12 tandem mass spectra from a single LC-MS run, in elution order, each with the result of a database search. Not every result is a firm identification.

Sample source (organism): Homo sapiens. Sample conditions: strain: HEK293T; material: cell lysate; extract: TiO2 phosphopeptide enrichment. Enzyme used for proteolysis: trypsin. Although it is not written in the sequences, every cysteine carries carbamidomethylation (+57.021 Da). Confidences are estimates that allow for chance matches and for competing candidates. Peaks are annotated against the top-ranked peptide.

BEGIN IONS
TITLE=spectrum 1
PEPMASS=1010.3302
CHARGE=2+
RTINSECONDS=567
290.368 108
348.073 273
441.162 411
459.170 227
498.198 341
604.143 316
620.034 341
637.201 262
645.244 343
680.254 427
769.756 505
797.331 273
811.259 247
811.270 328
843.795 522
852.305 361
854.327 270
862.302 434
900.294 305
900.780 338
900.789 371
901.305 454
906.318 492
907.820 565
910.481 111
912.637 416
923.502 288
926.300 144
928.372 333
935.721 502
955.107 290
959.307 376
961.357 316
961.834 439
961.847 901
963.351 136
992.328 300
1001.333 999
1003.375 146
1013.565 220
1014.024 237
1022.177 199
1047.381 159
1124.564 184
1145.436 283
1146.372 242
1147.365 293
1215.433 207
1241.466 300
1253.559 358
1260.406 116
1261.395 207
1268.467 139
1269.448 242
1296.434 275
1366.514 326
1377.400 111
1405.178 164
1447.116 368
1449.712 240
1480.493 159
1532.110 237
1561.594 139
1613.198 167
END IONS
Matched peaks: no ion series assigned
Suggested sequence: no peptide assigned

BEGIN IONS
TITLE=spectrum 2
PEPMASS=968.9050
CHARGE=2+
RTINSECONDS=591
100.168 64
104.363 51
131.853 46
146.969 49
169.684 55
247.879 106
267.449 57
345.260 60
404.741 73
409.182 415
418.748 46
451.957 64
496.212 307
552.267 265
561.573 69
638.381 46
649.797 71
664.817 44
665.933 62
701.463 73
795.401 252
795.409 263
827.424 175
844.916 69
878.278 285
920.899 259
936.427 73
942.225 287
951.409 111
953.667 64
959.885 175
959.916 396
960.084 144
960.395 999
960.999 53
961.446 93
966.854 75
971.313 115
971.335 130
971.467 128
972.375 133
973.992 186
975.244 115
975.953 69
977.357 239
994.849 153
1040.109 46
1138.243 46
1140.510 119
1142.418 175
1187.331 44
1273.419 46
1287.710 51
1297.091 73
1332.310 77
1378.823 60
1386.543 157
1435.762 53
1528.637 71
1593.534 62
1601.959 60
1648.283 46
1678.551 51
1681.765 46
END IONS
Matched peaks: no ion series assigned
Suggested sequence: not identified

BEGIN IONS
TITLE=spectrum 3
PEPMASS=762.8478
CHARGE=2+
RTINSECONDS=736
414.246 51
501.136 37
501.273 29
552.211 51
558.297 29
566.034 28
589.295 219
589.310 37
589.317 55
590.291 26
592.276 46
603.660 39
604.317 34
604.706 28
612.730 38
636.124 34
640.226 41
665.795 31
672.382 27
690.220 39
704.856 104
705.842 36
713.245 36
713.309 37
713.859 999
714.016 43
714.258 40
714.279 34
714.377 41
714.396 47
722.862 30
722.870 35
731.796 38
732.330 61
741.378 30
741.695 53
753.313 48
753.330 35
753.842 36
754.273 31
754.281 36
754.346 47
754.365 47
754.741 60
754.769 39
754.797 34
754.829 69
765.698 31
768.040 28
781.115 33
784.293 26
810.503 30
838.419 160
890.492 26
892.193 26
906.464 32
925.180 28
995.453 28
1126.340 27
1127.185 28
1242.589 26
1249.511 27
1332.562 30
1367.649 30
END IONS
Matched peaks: no ion series assigned
Suggested sequence: unidentified

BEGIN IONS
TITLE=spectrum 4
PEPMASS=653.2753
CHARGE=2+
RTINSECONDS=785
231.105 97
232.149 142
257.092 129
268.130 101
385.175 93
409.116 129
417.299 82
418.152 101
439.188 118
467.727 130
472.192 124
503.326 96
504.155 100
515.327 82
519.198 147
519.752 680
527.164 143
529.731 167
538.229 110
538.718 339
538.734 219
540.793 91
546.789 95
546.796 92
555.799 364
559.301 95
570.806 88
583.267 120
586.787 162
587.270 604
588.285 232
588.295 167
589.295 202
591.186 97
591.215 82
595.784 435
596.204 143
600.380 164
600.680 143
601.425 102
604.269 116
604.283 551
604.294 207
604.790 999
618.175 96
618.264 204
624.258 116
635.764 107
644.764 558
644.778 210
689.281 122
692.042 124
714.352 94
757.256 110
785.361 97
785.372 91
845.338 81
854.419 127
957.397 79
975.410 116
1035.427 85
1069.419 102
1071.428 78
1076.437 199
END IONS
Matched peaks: no ion series assigned
Suggested sequence: unidentified

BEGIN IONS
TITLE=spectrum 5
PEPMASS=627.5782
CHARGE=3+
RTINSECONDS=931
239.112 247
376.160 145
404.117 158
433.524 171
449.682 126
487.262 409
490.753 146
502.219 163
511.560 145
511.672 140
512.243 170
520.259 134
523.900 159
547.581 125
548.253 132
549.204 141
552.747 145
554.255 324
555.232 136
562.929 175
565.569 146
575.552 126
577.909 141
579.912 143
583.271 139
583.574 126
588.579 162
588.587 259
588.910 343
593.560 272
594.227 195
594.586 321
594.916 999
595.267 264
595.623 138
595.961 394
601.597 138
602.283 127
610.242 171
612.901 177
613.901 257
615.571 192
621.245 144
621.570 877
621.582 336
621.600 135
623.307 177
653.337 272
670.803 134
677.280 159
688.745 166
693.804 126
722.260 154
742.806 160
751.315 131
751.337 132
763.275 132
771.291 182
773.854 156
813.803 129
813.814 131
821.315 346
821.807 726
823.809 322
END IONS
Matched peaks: no ion series assigned
Suggested sequence: unidentified

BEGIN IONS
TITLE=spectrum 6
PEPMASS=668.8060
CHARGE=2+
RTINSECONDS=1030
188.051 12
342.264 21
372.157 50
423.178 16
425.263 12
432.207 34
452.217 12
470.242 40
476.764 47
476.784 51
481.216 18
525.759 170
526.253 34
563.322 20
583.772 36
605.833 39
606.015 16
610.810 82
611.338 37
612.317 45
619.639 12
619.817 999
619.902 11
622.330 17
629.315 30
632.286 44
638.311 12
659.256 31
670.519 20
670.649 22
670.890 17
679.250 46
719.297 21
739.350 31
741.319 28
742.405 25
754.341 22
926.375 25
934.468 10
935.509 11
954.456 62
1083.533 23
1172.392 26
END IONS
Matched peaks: no ion series assigned
Suggested sequence: no confident match

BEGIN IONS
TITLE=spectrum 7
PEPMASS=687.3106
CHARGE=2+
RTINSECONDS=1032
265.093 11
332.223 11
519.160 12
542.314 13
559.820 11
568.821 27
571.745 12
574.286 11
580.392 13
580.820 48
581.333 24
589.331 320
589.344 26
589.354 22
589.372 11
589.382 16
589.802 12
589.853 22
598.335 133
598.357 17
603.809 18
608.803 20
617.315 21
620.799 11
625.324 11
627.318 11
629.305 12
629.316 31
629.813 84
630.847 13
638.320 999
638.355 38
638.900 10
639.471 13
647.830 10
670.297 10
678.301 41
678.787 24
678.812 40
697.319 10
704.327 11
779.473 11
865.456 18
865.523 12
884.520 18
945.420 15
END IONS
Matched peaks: no ion series assigned
Suggested sequence: unidentified

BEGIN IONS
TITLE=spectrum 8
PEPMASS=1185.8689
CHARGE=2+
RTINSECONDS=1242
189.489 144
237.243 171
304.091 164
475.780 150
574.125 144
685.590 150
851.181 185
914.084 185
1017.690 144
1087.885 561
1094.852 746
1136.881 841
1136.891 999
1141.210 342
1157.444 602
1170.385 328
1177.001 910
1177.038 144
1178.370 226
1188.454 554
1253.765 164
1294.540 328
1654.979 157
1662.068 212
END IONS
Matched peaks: no ion series assigned
Suggested sequence: no confident match

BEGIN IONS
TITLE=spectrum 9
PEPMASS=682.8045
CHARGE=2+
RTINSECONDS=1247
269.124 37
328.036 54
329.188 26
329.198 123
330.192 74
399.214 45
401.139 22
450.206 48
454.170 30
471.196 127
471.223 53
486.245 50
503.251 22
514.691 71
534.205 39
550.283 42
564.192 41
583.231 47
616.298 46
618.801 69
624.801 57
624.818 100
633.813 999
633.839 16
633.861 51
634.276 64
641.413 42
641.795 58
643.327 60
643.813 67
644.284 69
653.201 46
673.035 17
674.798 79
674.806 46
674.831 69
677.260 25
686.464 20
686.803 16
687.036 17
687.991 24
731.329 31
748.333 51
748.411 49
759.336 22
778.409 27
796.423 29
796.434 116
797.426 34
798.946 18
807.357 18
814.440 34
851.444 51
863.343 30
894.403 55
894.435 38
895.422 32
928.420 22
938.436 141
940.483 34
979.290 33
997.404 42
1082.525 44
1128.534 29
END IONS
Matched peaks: no ion series assigned
Suggested sequence: unassigned

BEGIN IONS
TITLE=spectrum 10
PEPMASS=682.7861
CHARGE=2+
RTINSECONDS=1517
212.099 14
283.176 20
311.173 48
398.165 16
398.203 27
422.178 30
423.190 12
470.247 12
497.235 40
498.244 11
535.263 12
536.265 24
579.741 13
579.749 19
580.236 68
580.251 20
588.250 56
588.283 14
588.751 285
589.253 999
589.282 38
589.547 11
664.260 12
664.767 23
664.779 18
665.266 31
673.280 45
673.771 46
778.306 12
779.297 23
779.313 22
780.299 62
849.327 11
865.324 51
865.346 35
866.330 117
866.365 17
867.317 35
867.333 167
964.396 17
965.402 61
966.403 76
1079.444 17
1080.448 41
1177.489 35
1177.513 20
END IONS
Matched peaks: no ion series assigned
Suggested sequence: not identified

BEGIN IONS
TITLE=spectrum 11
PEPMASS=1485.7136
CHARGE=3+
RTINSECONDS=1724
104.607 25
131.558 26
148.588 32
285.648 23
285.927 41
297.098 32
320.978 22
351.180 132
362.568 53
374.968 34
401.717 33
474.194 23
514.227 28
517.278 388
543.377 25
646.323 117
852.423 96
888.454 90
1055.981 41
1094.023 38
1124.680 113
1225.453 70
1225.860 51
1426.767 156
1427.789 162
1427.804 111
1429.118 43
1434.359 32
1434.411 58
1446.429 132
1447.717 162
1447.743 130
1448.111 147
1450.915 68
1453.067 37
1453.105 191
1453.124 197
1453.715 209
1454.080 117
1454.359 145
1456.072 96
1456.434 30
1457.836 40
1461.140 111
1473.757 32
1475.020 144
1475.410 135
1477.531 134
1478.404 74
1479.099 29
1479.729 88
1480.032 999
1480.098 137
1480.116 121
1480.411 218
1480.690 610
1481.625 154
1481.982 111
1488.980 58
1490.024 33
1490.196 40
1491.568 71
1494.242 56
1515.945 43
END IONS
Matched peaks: no ion series assigned
Suggested sequence: no peptide assigned

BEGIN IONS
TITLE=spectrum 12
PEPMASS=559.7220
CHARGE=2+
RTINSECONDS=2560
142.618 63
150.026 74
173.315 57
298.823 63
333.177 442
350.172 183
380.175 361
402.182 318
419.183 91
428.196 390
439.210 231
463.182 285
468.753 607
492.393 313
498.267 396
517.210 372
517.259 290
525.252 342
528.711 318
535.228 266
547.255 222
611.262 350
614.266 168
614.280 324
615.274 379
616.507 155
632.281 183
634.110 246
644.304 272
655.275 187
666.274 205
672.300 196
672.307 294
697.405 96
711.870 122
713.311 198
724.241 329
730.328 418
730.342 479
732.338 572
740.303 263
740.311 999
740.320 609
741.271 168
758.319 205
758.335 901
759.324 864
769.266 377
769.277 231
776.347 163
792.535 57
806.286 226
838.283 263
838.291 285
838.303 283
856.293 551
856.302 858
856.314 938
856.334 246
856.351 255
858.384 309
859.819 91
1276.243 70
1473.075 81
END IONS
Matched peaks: no ion series assigned
Suggested sequence: none found